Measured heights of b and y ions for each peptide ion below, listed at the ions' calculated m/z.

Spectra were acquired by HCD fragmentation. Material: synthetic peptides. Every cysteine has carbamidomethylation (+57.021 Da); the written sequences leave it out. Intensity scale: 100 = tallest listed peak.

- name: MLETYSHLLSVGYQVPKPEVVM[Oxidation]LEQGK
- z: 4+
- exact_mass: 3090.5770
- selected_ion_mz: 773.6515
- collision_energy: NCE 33
Mass,norm. int.,annotation
147.113,19.4,y1
204.134,33.9,y2
245.132,100.0,b2
332.193,32.4,y3
374.174,14.1,b3
431.692,7.6,b7^2+
461.235,23.9,y4
475.222,5.6,b4
488.234,10.0,b8^2+
573.297,22.3,y10^2+
574.320,23.7,y5
588.292,5.4,b10^2+
637.345,11.3,y11^2+
685.871,41.9,y12^2+
721.355,23.1,y6
735.405,19.1,y13^2+
799.435,10.8,y14^2+
820.423,16.1,y7
862.376,12.2,b7
873.128,5.6,y23^3+
880.966,6.4,y15^2+
906.811,7.1,y24^3+
909.477,28.0,y16^2+
919.492,9.6,y8
949.825,19.6,y25^3+
959.011,10.8,y17^2+
975.460,18.8,b8
987.519,13.1,y26^3+
1002.527,28.5,y18^2+
1048.534,6.8,y9
1059.069,25.2,y19^2+
1088.544,18.2,b9
1115.611,12.8,y20^2+
1145.587,60.4,y10
1175.577,10.4,b10
1370.735,47.6,y12

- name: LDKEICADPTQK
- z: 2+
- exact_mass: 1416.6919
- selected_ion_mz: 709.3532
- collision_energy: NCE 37
Mass,norm. int.,annotation
147.113,11.7,y1
229.118,4.3,b2
275.171,15.3,y2
357.213,8.5,b3
376.219,14.7,y3
473.272,100.0,y4
486.256,42.4,b4
588.299,9.6,y5
595.298,2.5,y10^2+
599.340,7.0,b5
659.336,7.1,y6
759.371,3.0,b6
819.367,23.6,y7
830.408,1.9,b7
932.451,17.4,y8
945.435,10.7,b8
1061.493,12.7,y9
1143.535,1.3,b10
1189.588,1.7,y10

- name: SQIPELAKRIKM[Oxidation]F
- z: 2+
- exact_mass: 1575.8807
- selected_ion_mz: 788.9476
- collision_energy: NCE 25
Mass,norm. int.,annotation
216.098,59.1,b2
313.122,5.5,y2
329.182,16.7,b3
624.860,100.0,y10^2+
632.890,9.9,b11^2+
681.402,24.5,y11^2+
706.408,10.6,b12^2+
710.402,4.7,y5
909.534,7.8,y7
1022.618,4.0,y8
1023.595,4.7,b9
1248.713,61.1,y10
1264.774,5.2,b11